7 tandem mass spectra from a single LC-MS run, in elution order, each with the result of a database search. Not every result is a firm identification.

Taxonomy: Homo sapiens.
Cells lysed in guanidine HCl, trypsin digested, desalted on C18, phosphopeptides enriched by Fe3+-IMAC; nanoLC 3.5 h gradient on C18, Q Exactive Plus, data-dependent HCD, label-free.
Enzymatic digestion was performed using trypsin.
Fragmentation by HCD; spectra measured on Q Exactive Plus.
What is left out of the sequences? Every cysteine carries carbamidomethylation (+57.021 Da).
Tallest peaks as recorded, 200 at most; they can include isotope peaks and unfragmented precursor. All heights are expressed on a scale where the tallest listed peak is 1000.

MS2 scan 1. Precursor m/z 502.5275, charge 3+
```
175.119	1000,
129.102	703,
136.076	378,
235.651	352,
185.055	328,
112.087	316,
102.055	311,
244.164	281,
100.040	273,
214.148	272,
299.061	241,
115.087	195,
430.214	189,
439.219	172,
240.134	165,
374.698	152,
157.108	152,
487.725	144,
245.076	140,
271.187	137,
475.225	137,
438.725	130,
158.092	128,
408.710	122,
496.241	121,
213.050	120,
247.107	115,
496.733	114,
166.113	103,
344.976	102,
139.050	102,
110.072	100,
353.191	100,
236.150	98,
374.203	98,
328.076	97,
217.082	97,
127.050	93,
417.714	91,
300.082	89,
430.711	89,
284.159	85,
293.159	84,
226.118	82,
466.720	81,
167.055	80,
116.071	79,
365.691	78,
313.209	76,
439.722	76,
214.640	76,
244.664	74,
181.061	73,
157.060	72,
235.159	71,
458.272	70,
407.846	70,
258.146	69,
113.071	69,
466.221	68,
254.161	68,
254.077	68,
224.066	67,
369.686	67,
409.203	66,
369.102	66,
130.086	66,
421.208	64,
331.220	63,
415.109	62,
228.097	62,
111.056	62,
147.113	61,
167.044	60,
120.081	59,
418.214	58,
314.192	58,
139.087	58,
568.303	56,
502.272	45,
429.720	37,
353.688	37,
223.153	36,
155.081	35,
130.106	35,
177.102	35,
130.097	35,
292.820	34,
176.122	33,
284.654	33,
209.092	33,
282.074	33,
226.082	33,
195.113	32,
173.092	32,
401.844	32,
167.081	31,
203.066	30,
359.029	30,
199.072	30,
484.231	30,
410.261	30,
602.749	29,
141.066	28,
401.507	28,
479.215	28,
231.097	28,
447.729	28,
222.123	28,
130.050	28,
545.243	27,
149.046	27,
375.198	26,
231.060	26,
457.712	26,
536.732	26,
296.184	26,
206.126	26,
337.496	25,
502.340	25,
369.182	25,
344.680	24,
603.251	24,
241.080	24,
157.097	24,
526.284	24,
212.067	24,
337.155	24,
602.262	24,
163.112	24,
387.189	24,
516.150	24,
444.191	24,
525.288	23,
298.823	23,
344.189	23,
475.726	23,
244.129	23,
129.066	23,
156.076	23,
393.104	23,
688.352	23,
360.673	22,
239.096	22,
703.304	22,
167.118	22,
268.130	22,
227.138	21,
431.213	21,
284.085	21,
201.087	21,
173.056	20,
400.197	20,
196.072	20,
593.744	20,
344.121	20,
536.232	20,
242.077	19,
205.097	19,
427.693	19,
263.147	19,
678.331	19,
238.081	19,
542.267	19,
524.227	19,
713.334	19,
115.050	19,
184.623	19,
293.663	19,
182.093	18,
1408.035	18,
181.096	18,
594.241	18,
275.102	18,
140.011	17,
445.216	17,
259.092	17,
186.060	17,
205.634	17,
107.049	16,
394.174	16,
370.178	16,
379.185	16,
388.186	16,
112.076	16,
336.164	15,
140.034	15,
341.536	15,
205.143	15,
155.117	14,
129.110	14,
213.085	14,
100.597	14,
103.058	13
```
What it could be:
1) (ac)-GDSDDEY(ph)DRRR (about even, 60%)
2) (ac)-GDS(ph)DDEYDRRR (less likely, 25%)
The fragments leave the site open.
Assigned peaks, taking the likeliest candidate: {"100.040": "b1", "102.055": "imm E", "103.058": "imm E iso1", "112.087": "imm R-NH3", "136.076": "imm Y", "157.108": "y1-H2O", "158.092": "y1-NH3", "166.113": "y2^2+", "175.119": "y1", "176.122": "y1 iso1", "235.651": "y3-NH3^2+", "236.150": "y3-NH3^2+ iso1", "244.164": "y3^2+", "244.664": "y3^2+ iso1", "284.085": "b3-H2O", "313.209": "y2-H2O", "314.192": "y2-NH3", "331.220": "y2"}

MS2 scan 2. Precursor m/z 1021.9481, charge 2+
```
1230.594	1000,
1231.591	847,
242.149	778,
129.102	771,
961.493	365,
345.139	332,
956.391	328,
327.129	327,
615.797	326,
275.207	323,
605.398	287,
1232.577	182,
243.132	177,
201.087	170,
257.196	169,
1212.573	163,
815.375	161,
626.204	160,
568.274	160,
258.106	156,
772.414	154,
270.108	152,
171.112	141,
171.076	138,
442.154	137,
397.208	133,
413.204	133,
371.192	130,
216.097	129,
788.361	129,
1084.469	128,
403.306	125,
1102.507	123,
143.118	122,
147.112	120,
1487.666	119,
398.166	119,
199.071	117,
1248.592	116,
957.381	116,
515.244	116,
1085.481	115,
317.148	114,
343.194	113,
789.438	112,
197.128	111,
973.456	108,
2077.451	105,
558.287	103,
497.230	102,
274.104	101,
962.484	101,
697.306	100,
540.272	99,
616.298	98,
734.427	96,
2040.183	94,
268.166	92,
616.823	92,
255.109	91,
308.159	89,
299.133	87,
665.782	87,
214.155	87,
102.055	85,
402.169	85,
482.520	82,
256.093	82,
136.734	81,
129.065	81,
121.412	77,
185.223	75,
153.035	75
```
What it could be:
1) AGLESGAEPGDGDS(ph)DTTKKK (almost certain, 98%)
PTMs: phosphorylation on S14
From protein: H/ACA ribonucleoprotein complex subunit DKC1 (DKC1, O60832)
Taxon: Homo sapiens
Assigned peaks: {"102.055": "imm E", "129.065": "b2", "129.102": "y1-H2O", "147.112": "y1", "214.155": "a3", "216.097": "int. SGA", "242.149": "b3", "256.093": "int. ESG-H2O", "257.196": "y2-H2O", "258.106": "int. GAE", "270.108": "int. PGD", "274.104": "int. ESG", "275.207": "y2", "327.129": "int. PGDG", "343.194": "a4", "345.139": "int. ESGA", "371.192": "b4", "403.306": "y3", "442.154": "int. PGDGD", "497.230": "b6-H2O", "515.244": "b6", "568.274": "b7-H2O", "605.398": "y5", "615.797": "y12-H3PO4^2+", "616.298": "y12-H3PO4^2+ iso1", "789.438": "y7-H3PO4", "961.493": "y9-H3PO4", "1230.594": "y12-H3PO4", "1231.591": "y12-H3PO4 iso1"}

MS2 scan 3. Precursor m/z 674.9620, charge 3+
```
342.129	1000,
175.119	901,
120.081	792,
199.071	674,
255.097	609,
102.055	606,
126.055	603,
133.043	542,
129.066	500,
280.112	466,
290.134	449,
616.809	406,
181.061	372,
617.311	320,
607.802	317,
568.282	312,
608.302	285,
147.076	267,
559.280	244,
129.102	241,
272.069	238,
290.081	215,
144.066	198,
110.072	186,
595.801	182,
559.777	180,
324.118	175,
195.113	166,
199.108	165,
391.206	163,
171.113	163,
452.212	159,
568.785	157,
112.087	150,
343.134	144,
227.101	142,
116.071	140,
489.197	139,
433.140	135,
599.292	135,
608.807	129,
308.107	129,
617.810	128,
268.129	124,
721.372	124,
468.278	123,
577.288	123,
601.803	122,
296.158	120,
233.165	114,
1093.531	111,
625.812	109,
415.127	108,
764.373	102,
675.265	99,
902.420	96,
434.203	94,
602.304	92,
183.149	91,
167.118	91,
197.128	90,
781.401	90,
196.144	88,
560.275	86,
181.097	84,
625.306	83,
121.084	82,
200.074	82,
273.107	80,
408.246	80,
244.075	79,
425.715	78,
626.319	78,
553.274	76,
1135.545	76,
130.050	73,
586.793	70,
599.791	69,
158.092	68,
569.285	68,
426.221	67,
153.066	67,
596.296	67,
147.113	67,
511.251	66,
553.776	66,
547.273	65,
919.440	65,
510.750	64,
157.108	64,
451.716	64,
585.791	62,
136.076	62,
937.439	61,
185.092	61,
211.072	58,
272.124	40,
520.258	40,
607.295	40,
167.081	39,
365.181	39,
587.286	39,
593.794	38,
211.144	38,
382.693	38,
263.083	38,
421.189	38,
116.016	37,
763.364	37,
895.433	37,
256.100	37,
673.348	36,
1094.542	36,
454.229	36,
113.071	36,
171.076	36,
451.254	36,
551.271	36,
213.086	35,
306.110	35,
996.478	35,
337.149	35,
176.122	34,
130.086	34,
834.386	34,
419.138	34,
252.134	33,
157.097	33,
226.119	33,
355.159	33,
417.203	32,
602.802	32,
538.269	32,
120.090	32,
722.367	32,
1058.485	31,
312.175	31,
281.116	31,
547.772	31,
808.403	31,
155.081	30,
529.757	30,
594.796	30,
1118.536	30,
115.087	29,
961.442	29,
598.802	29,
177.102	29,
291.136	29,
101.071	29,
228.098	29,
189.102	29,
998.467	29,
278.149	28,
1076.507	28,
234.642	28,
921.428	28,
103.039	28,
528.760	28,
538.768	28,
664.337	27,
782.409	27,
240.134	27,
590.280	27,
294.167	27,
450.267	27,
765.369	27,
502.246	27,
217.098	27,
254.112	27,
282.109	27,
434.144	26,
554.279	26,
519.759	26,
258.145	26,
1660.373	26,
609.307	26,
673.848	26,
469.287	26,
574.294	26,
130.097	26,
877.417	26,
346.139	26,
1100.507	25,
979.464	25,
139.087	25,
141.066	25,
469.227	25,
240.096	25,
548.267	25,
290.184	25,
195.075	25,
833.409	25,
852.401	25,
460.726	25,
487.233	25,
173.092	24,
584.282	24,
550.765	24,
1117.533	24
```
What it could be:
1) (ac)-TECFLPPTSS(ph)PSEHRR (highly likely, 90%)
PTMs: acetylation on the N-terminus and phosphorylation on S10
From protein: RalA-binding protein 1 (RALBP1, Q15311)
Taxon: Homo sapiens
Assigned peaks: {"102.055": "imm E", "110.072": "imm H", "112.087": "imm R-NH3", "116.071": "a1", "120.081": "imm F", "121.084": "imm F iso1", "133.043": "imm C(cam)", "144.066": "b1", "157.108": "y1-H2O", "158.092": "y1-NH3", "175.119": "y1", "176.122": "y1 iso1", "234.642": "y3^2+", "255.097": "b2-H2O", "256.100": "b2-H2O iso1", "273.107": "b2", "278.149": "int. PPT-H2O", "296.158": "int. PPT", "382.693": "y6-NH3^2+", "391.206": "y6^2+", "415.127": "b3-H2O", "421.189": "int. CFL", "425.715": "y7-H3PO4^2+", "426.221": "y7-H3PO4^2+ iso1", "433.140": "b3", "434.144": "b3 iso1", "450.267": "y3-H2O", "451.254": "y3-NH3", "468.278": "y3", "519.759": "y9-H3PO4^2+", "568.282": "y10-H3PO4^2+", "568.785": "y10-H3PO4^2+ iso1", "569.285": "y10-H3PO4^2+ iso2", "607.295": "int. PSEHR", "616.809": "y11-H3PO4^2+", "617.311": "y11-H3PO4^2+ iso1", "617.810": "y11-H3PO4^2+ iso2", "673.348": "y12-H3PO4^2+", "673.848": "y12-H3PO4^2+ iso1", "764.373": "y6-NH3", "765.369": "y6-NH3 iso1", "781.401": "y6", "782.409": "y6 iso1"}

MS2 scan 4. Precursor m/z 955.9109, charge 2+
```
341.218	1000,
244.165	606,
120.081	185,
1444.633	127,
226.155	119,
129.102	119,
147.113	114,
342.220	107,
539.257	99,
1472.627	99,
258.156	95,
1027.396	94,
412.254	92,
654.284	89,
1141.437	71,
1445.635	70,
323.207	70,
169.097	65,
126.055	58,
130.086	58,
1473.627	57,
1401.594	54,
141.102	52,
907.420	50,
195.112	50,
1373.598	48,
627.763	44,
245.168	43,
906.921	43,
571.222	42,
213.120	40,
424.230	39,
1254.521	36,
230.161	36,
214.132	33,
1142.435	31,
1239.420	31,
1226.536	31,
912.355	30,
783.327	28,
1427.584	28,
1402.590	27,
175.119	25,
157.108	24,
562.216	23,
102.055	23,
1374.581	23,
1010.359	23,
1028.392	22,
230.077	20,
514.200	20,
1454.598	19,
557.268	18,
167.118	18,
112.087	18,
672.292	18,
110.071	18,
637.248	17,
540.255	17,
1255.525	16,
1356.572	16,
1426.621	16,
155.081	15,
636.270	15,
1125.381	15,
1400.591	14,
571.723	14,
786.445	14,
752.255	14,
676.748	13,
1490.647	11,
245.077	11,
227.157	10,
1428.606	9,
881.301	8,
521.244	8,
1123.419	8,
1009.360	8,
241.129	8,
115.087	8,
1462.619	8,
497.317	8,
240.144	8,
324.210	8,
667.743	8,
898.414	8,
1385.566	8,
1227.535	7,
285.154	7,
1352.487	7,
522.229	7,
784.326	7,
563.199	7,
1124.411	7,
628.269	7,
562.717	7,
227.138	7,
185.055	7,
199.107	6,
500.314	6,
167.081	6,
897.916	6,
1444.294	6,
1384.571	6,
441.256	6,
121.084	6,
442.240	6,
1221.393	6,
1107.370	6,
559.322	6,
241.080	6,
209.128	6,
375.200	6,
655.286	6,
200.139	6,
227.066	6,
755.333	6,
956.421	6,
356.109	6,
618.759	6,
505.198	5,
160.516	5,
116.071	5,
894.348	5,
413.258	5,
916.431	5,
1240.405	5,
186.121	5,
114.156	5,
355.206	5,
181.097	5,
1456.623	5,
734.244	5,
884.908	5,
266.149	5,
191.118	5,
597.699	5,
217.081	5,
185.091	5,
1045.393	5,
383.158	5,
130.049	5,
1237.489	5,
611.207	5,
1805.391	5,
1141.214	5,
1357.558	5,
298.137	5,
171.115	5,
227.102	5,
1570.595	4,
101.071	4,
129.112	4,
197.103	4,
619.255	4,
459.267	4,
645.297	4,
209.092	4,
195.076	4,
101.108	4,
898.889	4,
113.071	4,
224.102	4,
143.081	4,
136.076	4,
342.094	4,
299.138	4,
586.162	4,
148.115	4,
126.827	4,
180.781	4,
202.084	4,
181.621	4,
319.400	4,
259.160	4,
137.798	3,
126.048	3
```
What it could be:
1) RTPS(ph)DDEEDNLFAPPK (highly likely, 90%)
2) RT(ph)PSDDEEDNLFAPPK (less likely, 5%)
The fragments leave the site open.
PTMs: phosphorylation on S4
Assigned peaks, taking the likeliest candidate: {"101.108": "imm K", "102.055": "imm E", "112.087": "imm R-NH3", "120.081": "imm F", "121.084": "imm F iso1", "129.102": "y1-H2O", "129.112": "a1", "130.086": "y1-NH3", "141.102": "int. AP-CO", "147.113": "y1", "148.115": "y1 iso1", "167.118": "int. PP-CO", "169.097": "int. AP", "181.097": "int. TP-H2O", "195.112": "int. PP", "199.107": "int. TP", "202.084": "int. DN-CO", "217.081": "int. DE-CO", "226.155": "y2-H2O", "227.066": "int. DE-H2O", "227.138": "y2-NH3", "230.077": "int. DN", "230.161": "a2", "240.144": "b2-H2O", "241.129": "b2-NH3", "244.165": "y2", "245.077": "int. DE", "245.168": "y2 iso1", "258.156": "b2", "259.160": "b2 iso1", "266.149": "int. APP", "323.207": "y3-H2O", "324.210": "y3-H2O iso1", "341.218": "y3", "342.220": "y3 iso1", "355.206": "b3", "375.200": "int. NLF", "412.254": "y4", "413.258": "y4 iso1", "424.230": "b4-H3PO4", "442.240": "y8-H2O^2+", "514.200": "b9-H3PO4^2+", "539.257": "b5-H3PO4", "540.255": "b5-H3PO4 iso1", "559.322": "y5", "563.199": "b9^2+", "571.222": "b10-H3PO4^2+", "571.723": "b10-H3PO4^2+ iso1", "611.207": "b10-H2O^2+", "627.763": "b11-H3PO4^2+", "628.269": "b11-H3PO4^2+ iso1", "654.284": "b6-H3PO4", "655.286": "b6-H3PO4 iso1", "667.743": "b11-H2O^2+", "676.748": "b11^2+", "734.244": "b6-H2O", "752.255": "b6", "783.327": "b7-H3PO4", "784.326": "b7-H3PO4 iso1", "786.445": "y7", "881.301": "b7", "906.921": "precursor-H3PO4^2+", "907.420": "precursor-H3PO4^2+ iso1", "912.355": "b8-H3PO4", "1010.359": "b8", "1027.396": "b9-H3PO4", "1028.392": "b9-H3PO4 iso1", "1107.370": "b9-H2O", "1125.381": "b9", "1141.437": "b10-H3PO4", "1142.435": "b10-H3PO4 iso1", "1221.393": "b10-H2O", "1239.420": "b10", "1254.521": "b11-H3PO4", "1255.525": "b11-H3PO4 iso1", "1352.487": "b11", "1401.594": "b12-H3PO4", "1402.590": "b12-H3PO4 iso1", "1472.627": "b13-H3PO4", "1473.627": "b13-H3PO4 iso1", "1570.595": "b13"}

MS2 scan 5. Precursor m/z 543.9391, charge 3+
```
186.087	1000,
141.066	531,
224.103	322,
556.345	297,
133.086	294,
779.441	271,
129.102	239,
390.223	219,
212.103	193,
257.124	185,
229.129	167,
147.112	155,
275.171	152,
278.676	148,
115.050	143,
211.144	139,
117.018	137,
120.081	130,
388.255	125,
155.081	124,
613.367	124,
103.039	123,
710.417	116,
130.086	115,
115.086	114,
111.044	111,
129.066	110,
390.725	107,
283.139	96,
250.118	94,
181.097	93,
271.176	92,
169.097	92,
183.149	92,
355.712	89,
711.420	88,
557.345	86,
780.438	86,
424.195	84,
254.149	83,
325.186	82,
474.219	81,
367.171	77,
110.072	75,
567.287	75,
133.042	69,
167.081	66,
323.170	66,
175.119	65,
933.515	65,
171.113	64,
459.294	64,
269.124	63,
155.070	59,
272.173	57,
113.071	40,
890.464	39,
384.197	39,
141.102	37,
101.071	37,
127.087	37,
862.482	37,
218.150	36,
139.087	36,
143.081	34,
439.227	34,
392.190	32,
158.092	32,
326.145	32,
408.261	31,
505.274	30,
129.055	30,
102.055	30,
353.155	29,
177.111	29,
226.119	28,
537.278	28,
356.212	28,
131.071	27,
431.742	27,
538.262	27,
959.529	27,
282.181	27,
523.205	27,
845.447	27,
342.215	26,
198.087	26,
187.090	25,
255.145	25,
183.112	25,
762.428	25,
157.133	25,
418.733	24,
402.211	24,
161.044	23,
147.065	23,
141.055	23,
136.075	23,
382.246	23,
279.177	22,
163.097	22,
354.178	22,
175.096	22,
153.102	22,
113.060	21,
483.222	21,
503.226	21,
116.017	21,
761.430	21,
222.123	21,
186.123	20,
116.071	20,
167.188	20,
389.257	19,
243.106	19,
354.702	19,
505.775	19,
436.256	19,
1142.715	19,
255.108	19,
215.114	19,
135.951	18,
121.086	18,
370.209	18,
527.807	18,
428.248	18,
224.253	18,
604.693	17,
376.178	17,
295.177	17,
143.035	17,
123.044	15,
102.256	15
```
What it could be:
1) GGAAGGALPTS(ph)PGPALGAK (highly likely, 95%)
PTMs: phosphorylation on S11
From protein: Inactive phospholipase C-like protein 2 (PLCL2, Q9UPR0)
Taxon: Homo sapiens
Assigned peaks: {"115.050": "b2", "129.102": "y1-H2O", "130.086": "y1-NH3", "147.112": "y1", "158.092": "a3", "186.087": "b3", "187.090": "b3 iso1", "218.150": "y2", "226.119": "int. GPA", "229.129": "a4", "257.124": "b4", "275.171": "y3", "278.676": "y6^2+", "279.177": "y6^2+ iso1", "282.181": "int. ALP", "323.170": "int. PGPA", "353.155": "b6-H2O", "355.712": "y8^2+", "356.212": "y8^2+ iso1", "388.255": "y4", "389.257": "y4 iso1", "390.223": "y9-H3PO4^2+", "390.725": "y9-H3PO4^2+ iso1", "424.195": "b7-H2O", "436.256": "int. PGPAL", "459.294": "y5", "537.278": "b8-H2O", "538.262": "y11^2+", "556.345": "y6", "557.345": "y6 iso1", "613.367": "y7", "710.417": "y8", "711.420": "y8 iso1", "779.441": "y9-H3PO4", "780.438": "y9-H3PO4 iso1"}

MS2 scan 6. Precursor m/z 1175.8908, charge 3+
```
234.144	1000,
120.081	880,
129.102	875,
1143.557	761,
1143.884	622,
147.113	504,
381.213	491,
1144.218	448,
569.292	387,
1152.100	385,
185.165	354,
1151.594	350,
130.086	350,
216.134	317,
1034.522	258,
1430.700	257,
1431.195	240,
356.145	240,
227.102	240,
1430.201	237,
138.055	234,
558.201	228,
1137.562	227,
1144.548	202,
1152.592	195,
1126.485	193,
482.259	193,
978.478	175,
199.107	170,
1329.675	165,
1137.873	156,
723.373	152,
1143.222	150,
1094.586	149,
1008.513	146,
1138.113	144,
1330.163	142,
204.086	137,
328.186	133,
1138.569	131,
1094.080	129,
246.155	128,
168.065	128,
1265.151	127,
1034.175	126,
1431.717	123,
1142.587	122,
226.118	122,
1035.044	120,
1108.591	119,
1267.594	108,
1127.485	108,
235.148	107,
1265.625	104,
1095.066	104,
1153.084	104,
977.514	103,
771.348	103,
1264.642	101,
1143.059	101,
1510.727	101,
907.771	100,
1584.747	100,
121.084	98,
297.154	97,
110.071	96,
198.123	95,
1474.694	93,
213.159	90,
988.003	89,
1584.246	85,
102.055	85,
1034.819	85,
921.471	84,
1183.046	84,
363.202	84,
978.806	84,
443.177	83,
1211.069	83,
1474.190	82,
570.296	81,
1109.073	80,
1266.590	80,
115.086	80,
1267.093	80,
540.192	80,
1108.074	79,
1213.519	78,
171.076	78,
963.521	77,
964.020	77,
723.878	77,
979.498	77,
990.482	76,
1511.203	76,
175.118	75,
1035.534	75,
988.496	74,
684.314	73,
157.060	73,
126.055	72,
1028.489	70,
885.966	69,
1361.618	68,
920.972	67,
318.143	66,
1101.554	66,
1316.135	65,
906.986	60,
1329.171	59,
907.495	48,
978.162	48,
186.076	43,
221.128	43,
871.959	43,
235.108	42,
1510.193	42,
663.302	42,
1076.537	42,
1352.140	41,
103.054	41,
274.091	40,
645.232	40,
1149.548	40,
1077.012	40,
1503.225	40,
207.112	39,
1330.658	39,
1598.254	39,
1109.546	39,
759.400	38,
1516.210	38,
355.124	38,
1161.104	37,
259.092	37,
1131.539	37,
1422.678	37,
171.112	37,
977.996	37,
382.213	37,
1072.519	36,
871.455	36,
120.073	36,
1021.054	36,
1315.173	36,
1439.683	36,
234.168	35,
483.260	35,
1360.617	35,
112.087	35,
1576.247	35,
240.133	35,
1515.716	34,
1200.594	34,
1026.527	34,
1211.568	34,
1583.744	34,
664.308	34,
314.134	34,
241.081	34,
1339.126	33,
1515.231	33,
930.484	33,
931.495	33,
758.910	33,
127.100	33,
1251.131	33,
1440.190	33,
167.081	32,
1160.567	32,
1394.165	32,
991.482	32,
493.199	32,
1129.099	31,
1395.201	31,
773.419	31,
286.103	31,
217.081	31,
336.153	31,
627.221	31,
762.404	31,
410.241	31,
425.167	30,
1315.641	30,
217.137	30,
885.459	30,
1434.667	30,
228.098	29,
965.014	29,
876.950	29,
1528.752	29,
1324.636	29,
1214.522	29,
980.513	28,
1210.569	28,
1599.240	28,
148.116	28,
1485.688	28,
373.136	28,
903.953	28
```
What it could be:
1) LVDVS(ph)PDRGSPPSRVPQALNFSPEESDSTFSK (more likely than not, 70%)
2) LVDVSPDRGS(ph)PPSRVPQALNFSPEESDSTFSK (less likely, 25%)
The fragments leave the site open.
From protein: G2 and S phase-expressed protein 1 (GTSE1, Q9NYZ3)
Taxon: Homo sapiens
Assigned peaks, taking the likeliest candidate: {"102.055": "imm E", "112.087": "imm R-NH3", "120.081": "imm F", "121.084": "imm F iso1", "129.102": "y1-H2O", "130.086": "y1-NH3", "147.113": "y1", "148.116": "y1 iso1", "185.165": "a2", "198.123": "int. PQ-CO", "199.107": "int. PE-CO", "207.112": "int. FS-CO", "213.159": "b2", "216.134": "y2-H2O", "217.081": "int. ES", "217.137": "y2-H2O iso1", "226.118": "int. PQ", "227.102": "int. PE", "234.144": "y2", "235.108": "int. FS", "235.148": "y2 iso1", "241.081": "int. EE-H2O", "259.092": "int. EE", "297.154": "int. PQA", "314.134": "int. SPE", "318.143": "int. STF-H2O", "328.186": "b3", "336.153": "int. STF", "356.145": "int. PEE", "363.202": "y3-H2O", "381.213": "y3", "382.213": "y3 iso1", "410.241": "int. PQAL", "443.177": "int. SPEE", "482.259": "y4", "483.260": "y4 iso1", "558.201": "int. PEESD", "569.292": "y5", "570.296": "y5 iso1", "645.232": "int. PEESDS", "684.314": "y6", "723.373": "b14-H3PO4^2+", "723.878": "b14-H3PO4^2+ iso1", "771.348": "y7", "885.459": "b17-H3PO4^2+", "921.471": "b9-H3PO4", "1008.513": "b10-H3PO4", "1108.074": "b21-H3PO4^2+", "1126.485": "y10", "1127.485": "y10 iso1", "1143.222": "precursor-H3PO4^3+", "1151.594": "b22-H3PO4^2+", "1152.100": "b22-H3PO4^2+ iso1", "1152.592": "b22-H3PO4^2+ iso2", "1153.084": "b22-H3PO4^2+ iso3", "1200.594": "b22^2+", "1213.519": "y11", "1214.522": "y11 iso1", "1264.642": "b24-H3PO4^2+", "1265.151": "b24-H3PO4^2+ iso1", "1329.171": "b25-H3PO4^2+", "1329.675": "b25-H3PO4^2+ iso1", "1352.140": "y25-NH3^2+", "1430.201": "b27-H3PO4^2+", "1430.700": "b27-H3PO4^2+ iso1", "1431.195": "b27-H3PO4^2+ iso2"}

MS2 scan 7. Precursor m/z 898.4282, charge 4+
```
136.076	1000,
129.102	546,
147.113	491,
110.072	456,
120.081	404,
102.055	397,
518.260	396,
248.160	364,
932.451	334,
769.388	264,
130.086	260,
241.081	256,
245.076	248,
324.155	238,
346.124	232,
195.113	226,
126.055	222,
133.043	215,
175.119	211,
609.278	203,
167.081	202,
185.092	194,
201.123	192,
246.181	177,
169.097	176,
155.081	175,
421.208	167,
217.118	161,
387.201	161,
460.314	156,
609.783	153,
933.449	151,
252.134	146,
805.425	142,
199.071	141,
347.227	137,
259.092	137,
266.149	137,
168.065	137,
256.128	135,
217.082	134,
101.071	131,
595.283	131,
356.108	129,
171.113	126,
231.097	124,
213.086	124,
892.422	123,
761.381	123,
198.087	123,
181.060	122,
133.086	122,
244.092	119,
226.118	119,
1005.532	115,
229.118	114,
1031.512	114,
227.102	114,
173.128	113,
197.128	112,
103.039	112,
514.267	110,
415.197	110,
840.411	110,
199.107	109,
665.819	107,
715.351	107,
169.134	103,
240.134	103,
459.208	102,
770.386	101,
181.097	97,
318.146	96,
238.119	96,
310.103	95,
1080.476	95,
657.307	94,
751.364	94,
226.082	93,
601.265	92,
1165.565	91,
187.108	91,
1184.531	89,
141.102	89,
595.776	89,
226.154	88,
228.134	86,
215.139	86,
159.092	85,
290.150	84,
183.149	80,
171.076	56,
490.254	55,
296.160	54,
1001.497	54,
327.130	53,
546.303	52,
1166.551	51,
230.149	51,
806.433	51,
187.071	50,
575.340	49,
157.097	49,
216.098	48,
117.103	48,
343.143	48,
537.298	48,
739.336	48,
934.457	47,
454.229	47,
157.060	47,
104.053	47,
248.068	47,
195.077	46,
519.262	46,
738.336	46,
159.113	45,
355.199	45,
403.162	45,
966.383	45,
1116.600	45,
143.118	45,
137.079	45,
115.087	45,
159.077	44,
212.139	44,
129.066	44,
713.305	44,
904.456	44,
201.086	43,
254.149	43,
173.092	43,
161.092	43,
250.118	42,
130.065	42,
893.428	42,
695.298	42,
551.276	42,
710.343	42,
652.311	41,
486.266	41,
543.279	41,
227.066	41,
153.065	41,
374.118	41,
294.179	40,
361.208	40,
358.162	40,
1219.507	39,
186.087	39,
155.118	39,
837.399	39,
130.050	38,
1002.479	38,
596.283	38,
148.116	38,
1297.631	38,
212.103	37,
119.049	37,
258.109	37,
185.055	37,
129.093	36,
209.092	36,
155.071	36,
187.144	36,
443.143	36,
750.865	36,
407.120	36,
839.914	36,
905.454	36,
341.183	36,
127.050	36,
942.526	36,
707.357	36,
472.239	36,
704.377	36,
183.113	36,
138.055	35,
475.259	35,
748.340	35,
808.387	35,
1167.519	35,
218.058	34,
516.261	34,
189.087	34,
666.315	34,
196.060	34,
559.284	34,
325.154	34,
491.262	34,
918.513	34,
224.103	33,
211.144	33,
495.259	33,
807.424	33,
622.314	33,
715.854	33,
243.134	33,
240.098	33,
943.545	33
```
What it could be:
1) TS(ph)PSVASLSENELPPPPEPPGYVCSLTEDLVTK (about even, 55%)
2) TSPS(ph)VASLSENELPPPPEPPGYVCSLTEDLVTK (less likely, 15%)
3) TSPSVAS(ph)LSENELPPPPEPPGYVCSLTEDLVTK (less likely, 10%)
4) T(ph)SPSVASLSENELPPPPEPPGYVCSLTEDLVTK (less likely, 5%)
The fragments leave the site open.
From protein: Alpha-tocopherol transfer protein-like (TTPAL, Q9BTX7)
Taxon: Homo sapiens
Assigned peaks, taking the likeliest candidate: {"102.055": "imm E", "129.102": "y1-H2O", "130.086": "y1-NH3", "133.043": "imm C(cam)", "136.076": "imm Y", "137.079": "imm Y iso1", "147.113": "y1", "148.116": "y1 iso1", "171.076": "b2-H3PO4", "230.149": "y2-H2O", "248.160": "y2", "347.227": "y3", "454.229": "b5-H3PO4", "460.314": "y4", "575.340": "y5", "704.377": "y6", "805.425": "y7", "806.433": "y7 iso1", "839.914": "y15^2+", "904.456": "y16^2+", "918.513": "y8", "1001.497": "y18^2+", "1005.532": "y9", "1165.565": "y10", "1184.531": "b12-H3PO4", "1297.631": "b13-H3PO4"}